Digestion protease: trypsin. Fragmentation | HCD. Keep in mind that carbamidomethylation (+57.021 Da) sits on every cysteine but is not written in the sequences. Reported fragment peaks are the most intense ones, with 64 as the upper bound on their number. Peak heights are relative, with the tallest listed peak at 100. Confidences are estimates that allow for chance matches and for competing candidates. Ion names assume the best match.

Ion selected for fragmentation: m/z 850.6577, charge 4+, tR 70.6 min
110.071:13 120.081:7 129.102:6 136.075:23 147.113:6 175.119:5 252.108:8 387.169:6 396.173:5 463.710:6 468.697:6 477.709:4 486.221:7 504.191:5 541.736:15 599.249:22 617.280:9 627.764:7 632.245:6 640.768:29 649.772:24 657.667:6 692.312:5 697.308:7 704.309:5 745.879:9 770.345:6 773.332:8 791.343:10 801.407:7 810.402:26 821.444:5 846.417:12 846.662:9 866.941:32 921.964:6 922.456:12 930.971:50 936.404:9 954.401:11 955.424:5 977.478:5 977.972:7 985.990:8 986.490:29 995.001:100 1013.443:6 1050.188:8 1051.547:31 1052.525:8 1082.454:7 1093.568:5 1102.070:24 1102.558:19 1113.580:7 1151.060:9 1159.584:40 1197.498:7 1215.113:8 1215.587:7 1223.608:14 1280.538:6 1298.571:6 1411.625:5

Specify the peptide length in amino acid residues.
Length: 28 residues.

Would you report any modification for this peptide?
No modifications to list.

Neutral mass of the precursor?
3398.602 Da, calculated as (m/z − 1.00728) × 4.

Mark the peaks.
110.07 H immonium, 136.08 Y immonium, 175.12 y1, 252.11 b2, 387.17 b7-H2O^2+, 396.17 b7^2+, 468.70 b8-H2O^2+, 477.71 b8^2+, 486.22 internal-LENE, 504.19 b4, 541.74 b9^2+, 599.25 b10^2+, 617.28 b5, 640.77 b11-H2O^2+, 649.77 b11^2+, 692.31 y5, 697.31 b12-H2O^2+, 704.31 b6, 745.88 y12^2+, 770.35 b13^2+, 773.33 b7-H2O, 791.34 b7, 801.41 y13-H2O^2+, 810.40 y13^2+, 866.94 y14^2+, 921.96 y15-H2O^2+, 922.46 y15-NH3^2+, 930.97 y15^2+, 936.40 b8-H2O, 954.40 b8, 955.42 b16^2+, 985.99 y16-H2O^2+, 986.49 y16-NH3^2+, 995.00 y16^2+, 1050.19 y26^3+, 1051.55 y17^2+, 1082.45 b9, 1093.57 y18-NH3^2+, 1102.07 y18^2+, 1151.06 y19-NH3^2+, 1159.58 y19^2+, 1197.50 b10, 1215.11 y20-NH3^2+, 1223.61 y20^2+, 1280.54 b11-H2O, 1411.63 b12

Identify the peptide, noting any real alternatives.
HNHDLSSYQDTIQQLENELRGTKWEMAR
Match confidence: 99%

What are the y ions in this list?
y1, y5, y12, y13, y14, y15, y16, y17, y18, y19, y20 and y26.

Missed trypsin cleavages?
2: after R20 and K23.